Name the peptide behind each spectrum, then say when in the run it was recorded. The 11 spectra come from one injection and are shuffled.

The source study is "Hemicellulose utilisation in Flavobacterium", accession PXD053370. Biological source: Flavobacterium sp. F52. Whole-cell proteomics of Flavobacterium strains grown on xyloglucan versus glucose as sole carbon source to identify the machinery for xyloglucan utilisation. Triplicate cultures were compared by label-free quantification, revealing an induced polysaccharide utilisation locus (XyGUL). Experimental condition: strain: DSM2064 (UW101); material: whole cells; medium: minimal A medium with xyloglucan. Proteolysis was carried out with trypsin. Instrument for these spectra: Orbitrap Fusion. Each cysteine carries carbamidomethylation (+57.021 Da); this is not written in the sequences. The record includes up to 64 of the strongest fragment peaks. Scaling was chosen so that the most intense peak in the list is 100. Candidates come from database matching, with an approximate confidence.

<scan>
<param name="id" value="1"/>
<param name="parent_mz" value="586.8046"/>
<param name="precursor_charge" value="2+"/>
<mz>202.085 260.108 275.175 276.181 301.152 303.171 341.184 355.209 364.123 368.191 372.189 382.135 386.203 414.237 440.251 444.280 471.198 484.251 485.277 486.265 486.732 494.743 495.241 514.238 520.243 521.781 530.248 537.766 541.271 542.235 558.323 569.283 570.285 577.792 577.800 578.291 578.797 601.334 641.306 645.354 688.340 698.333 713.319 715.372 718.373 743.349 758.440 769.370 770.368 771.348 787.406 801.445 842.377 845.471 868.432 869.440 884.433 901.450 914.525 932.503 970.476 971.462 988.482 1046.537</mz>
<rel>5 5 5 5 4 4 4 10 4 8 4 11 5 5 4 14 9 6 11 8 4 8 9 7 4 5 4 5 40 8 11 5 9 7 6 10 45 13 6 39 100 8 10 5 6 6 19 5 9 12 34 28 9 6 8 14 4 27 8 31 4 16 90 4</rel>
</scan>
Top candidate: AISNVFGEHAK (0.99)
Identified fragments: internal-SNV 301.152; y(3) 355.209; b(4)-18 368.191; b(4) 386.203; internal-ISNV 414.237; internal-FGEH 471.198; y(4) 484.251; y(9)^2 494.743; y(9)^2 iso1 495.241; y(5) 541.271; prec-18^2 577.800; prec-17^2 578.291; y(6) 688.340; y(7) 787.406; y(8)-17 884.433; y(8) 901.450; y(9)-18 970.476; y(9)-17 971.462; y(9) 988.482
Retention time: 19.3 min

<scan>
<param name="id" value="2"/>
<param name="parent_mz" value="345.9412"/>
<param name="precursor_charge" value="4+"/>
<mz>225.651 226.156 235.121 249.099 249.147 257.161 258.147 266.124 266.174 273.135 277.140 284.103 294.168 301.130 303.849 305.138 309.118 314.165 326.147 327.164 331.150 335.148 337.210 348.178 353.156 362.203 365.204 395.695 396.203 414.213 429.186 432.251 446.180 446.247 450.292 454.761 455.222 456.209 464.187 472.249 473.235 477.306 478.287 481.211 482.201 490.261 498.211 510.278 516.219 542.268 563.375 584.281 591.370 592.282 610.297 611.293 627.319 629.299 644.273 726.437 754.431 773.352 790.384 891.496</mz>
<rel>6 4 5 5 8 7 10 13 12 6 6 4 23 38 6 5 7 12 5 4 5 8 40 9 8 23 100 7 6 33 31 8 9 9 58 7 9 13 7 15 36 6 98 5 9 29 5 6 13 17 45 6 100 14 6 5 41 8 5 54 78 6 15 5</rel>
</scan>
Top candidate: RHAILYHQSQK (0.99)
Identified fragments: y(2)-18 257.161; y(2)-17 258.147; internal-HQ 266.124; a(2) 266.174; internal-YH-28 273.135; b(2)-17 277.140; b(2) 294.168; internal-YH 301.130; y(5)^2 314.165; internal-HQS-18 335.148; a(3) 337.210; b(3)-17 348.178; internal-HQS 353.156; y(3) 362.203; b(3) 365.204; y(6)^2 395.695; internal-LYH 414.213; internal-YHQ 429.186; b(7)^2 446.247; a(4) 450.292; y(4)-18 472.249; y(4)-17 473.235; b(4) 478.287; internal-HQSQ 481.211; y(4) 490.261; b(8)^2 510.278; internal-YHQS 516.219; internal-LYHQ 542.268; a(5) 563.375; b(5) 591.370; y(5)-17 610.297; y(5) 627.319; a(6) 726.437; b(6) 754.431; y(6)-17 773.352; y(6) 790.384; b(7) 891.496
Retention time: 9.9 min

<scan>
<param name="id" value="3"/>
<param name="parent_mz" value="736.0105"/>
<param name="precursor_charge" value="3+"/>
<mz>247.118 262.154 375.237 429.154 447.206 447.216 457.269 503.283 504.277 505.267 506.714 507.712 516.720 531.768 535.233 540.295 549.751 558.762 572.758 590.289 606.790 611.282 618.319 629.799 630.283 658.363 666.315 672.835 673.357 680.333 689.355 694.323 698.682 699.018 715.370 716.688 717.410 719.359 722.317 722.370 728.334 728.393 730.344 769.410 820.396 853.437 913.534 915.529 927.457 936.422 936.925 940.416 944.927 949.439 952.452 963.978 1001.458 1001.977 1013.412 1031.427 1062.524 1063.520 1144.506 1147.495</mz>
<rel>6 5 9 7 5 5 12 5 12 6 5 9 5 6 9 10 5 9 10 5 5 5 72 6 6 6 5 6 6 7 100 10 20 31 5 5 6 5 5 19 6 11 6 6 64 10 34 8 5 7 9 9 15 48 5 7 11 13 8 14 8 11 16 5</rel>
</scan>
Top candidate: GFIEMNHDSILEMANELSR (0.99)
Identified fragments: y(2) 262.154; y(3) 375.237; b(4) 447.216; y(4) 504.277; y(9)^2 531.768; b(10)^2 572.758; y(5) 618.319; y(12)-18^2 680.333; y(6) 689.355; prec-17^3 730.344; y(7) 820.396; y(16)-17^2 936.422; y(16)-17^2 iso1 936.925; y(16)^2 944.927; y(8) 949.439; y(17)^2 1001.458; b(9)-18 1013.412; b(9) 1031.427; y(9) 1062.524; b(10) 1144.506
Retention time: 42.2 min

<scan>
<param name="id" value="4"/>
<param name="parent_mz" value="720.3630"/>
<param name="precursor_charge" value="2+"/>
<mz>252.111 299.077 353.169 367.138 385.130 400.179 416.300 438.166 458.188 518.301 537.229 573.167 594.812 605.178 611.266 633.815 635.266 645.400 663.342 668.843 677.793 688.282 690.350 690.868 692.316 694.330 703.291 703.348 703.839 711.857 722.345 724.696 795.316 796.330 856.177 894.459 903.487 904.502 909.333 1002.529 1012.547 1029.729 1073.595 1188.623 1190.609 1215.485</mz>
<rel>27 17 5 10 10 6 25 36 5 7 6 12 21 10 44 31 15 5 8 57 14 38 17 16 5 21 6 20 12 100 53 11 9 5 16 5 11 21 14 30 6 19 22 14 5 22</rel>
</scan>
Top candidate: NHDAVEETQLKR (0.99)
Identified fragments: b(2) 252.111; b(3) 367.138; y(3) 416.300; b(4) 438.166; y(10)^2 594.812; y(5) 645.400; y(11)^2 663.342; prec-17^2 711.857; b(7) 795.316; y(7) 903.487; y(9) 1073.595; y(10) 1188.623
Retention time: 12.1 min

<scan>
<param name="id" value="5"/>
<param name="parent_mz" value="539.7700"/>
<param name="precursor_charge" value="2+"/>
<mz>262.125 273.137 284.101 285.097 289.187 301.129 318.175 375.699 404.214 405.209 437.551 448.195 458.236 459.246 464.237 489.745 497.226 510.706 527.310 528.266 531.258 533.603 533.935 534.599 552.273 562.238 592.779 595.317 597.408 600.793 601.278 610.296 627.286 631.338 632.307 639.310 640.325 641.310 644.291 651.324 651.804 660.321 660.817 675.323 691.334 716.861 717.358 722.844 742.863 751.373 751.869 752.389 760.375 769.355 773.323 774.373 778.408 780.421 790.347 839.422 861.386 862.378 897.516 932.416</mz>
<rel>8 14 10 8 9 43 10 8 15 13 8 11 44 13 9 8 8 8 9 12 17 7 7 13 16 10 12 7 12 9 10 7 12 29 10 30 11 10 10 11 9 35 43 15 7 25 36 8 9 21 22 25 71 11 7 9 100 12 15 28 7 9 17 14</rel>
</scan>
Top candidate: YHFNIDAAK (0.99)
Identified fragments: a(2) 273.137; y(3) 289.187; b(2) 301.129; y(4) 404.214; b(3) 448.195; y(8)^2 458.236; prec-17^2 531.258; b(4) 562.238; y(6) 631.338; b(5) 675.323; b(6)-17 773.323; y(7) 778.408; b(6) 790.347; b(7) 861.386; b(8) 932.416
Retention time: 21.6 min

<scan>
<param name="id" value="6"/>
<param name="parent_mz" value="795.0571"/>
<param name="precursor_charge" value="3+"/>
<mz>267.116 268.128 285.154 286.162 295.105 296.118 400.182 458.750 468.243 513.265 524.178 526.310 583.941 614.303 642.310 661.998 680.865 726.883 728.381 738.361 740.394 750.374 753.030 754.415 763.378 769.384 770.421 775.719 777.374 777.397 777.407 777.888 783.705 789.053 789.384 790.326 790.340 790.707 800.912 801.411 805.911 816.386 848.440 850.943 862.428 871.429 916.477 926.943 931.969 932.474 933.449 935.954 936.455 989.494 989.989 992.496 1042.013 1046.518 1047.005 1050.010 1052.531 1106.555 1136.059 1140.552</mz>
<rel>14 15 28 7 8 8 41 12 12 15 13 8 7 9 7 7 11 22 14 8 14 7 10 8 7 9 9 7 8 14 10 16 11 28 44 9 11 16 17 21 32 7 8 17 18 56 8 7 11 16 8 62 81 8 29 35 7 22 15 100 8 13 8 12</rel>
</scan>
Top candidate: NGLDIEMGTPKPFNEFFLADK (0.99)
Identified fragments: b(3)-17 268.128; b(3) 285.154; b(4) 400.182; b(5) 513.265; y(10)^2 614.303; b(6) 642.310; y(12)^2 726.883; y(6) 740.394; y(13)^2 777.407; prec-18^3 789.053; prec-17^3 789.384; y(14)^2 805.911; y(15)-18^2 862.428; y(15)^2 871.429; y(16)-18^2 926.943; y(16)^2 935.954; y(16)^2 iso1 936.455; y(17)^2 992.496; y(18)^2 1050.010; y(19)^2 1106.555
Retention time: 42.2 min

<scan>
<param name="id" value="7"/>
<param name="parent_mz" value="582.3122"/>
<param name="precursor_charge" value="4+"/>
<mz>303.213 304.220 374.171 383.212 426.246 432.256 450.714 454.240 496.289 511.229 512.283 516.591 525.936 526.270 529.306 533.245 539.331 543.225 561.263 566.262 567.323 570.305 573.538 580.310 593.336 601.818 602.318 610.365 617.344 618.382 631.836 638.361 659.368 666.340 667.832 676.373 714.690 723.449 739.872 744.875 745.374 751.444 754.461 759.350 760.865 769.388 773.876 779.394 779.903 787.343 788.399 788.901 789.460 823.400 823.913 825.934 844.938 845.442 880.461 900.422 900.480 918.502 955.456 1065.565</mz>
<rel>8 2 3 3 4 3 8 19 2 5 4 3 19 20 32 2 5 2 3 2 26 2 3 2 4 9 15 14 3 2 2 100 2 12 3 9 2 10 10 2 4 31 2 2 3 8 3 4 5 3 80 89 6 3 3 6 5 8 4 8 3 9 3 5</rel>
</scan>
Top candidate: RPEALALPFEHFELFPEKR (0.99)
Identified fragments: y(2) 303.213; internal-PFE 374.171; a(4) 426.246; y(3) 432.256; b(4) 454.240; internal-PFEH 511.229; y(4)-17 512.283; y(12)^3 525.936; y(12)^3 iso1 526.270; y(4) 529.306; a(5) 539.331; b(5) 567.323; y(9)^2 601.818; a(6) 610.365; b(6) 638.361; y(10)^2 666.340; y(5) 676.373; a(7) 723.449; y(11)^2 739.872; b(7) 751.444; b(13)^2 769.388; y(12)-18^2 779.394; y(12)-18^2 iso1 779.903; internal-PFEHFE 787.343; y(12)^2 788.399; y(12)^2 iso1 788.901; y(6) 789.460; b(14)^2 825.934; y(13)^2 844.938; y(13)^2 iso1 845.442; y(14)^2 880.461; y(7) 918.502; y(8) 1065.565
Retention time: 40.3 min

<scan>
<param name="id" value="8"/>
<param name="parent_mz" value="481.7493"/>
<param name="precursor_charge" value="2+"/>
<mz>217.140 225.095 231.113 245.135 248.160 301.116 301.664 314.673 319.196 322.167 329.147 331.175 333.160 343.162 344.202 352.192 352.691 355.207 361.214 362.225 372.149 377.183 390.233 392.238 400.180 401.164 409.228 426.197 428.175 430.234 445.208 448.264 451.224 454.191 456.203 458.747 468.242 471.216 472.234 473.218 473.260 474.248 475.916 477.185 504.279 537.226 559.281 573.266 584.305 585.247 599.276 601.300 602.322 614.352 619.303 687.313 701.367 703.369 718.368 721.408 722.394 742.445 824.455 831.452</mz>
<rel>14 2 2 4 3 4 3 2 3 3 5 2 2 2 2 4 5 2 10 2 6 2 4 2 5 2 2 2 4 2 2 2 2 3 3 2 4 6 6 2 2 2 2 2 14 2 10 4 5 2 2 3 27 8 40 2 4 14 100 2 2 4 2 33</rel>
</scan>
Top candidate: MLVDNAATK (0.99)
Identified fragments: a(2) 217.140; b(2) 245.135; y(2) 248.160; internal-DNA 301.116; y(3) 319.196; internal-VDN 329.147; b(3) 344.202; internal-DNAA 372.149; y(4) 390.233; internal-VDNA 400.180; y(5) 504.279; b(5) 573.266; y(6)-18 601.300; y(6) 619.303; y(7) 718.368; y(8) 831.452
Retention time: 15.6 min

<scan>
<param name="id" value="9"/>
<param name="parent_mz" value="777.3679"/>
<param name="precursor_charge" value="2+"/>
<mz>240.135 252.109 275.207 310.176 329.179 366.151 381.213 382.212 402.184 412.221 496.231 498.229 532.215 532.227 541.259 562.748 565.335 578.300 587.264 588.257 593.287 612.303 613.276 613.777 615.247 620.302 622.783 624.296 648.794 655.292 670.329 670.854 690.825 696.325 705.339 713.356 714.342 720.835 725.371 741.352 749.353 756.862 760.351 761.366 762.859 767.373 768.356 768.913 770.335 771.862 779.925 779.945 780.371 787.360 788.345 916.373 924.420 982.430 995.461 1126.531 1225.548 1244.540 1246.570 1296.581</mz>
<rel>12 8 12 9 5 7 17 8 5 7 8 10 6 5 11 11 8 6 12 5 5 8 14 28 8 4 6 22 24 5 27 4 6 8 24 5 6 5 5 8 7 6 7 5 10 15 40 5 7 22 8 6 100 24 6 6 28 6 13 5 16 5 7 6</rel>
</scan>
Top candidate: GSIATEAHYQDAYK (0.90)
Identified fragments: b(3)-18 240.135; y(2) 310.176; b(4) 329.179; y(3) 381.213; b(5)-18 412.221; y(4) 496.231; y(8)^2 498.229; b(6)-18 541.259; y(9)^2 562.748; b(11)^2 587.264; b(7)-18 612.303; y(10)^2 613.276; b(12)-18^2 613.777; b(12)^2 622.783; y(5) 624.296; y(11)^2 648.794; y(12)-18^2 696.325; y(12)^2 705.339; b(8)-18 749.353; b(8) 767.373; prec-18^2 768.356; y(6)-17 770.335; y(6) 787.360; y(7) 924.420; y(8) 995.461; y(10) 1225.548; b(12) 1244.540; y(11) 1296.581
Retention time: 17.4 min

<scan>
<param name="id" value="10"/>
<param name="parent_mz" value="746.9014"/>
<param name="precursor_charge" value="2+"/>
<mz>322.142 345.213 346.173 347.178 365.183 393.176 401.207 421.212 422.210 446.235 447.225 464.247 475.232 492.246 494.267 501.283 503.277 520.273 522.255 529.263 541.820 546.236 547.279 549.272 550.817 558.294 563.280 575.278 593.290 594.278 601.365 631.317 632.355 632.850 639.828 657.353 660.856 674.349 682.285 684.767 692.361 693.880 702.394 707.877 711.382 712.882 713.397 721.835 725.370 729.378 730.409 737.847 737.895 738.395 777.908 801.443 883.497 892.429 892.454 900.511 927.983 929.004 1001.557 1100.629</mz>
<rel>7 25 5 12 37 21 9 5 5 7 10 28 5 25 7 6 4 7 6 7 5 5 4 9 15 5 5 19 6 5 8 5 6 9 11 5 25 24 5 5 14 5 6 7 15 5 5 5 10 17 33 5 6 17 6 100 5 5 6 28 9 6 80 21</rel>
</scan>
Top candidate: ATGYVTVAEQKPTK (0.99)
Identified fragments: y(3) 345.213; a(4) 365.183; b(4) 393.176; a(5) 464.247; b(5) 492.246; y(9)^2 501.283; y(10)^2 550.817; b(6)-18 575.278; b(6) 593.290; y(5) 601.365; y(11)^2 632.355; y(12)^2 660.856; b(7)-18 674.349; b(7) 692.361; y(13)^2 711.382; y(6) 730.409; prec-18^2 737.895; prec-17^2 738.395; y(7) 801.443; b(9) 892.429; y(8) 900.511; y(9) 1001.557; y(10) 1100.629
Retention time: 15.7 min

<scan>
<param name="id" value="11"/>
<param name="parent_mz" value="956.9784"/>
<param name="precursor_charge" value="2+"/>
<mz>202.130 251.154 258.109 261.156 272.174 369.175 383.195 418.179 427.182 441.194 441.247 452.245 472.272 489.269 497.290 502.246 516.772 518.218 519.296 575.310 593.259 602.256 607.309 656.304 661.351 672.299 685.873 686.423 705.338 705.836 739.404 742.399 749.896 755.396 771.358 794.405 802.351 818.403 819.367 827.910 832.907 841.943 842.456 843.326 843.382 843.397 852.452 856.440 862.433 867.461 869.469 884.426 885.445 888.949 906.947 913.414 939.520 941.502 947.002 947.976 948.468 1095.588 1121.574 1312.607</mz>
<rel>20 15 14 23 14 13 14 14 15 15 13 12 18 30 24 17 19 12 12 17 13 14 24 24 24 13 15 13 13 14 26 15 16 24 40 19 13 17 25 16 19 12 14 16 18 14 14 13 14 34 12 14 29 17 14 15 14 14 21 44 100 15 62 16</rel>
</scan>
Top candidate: HLEEYFNIQHIDLNK (0.99)
Identified fragments: b(2) 251.154; y(2) 261.156; y(4) 489.269; b(10)^2 656.304; b(5) 672.299; y(6) 739.404; b(13)-17^2 818.403; b(6) 819.367; y(7) 867.461; prec-18^2 947.976; prec-17^2 948.468
Retention time: 33.6 min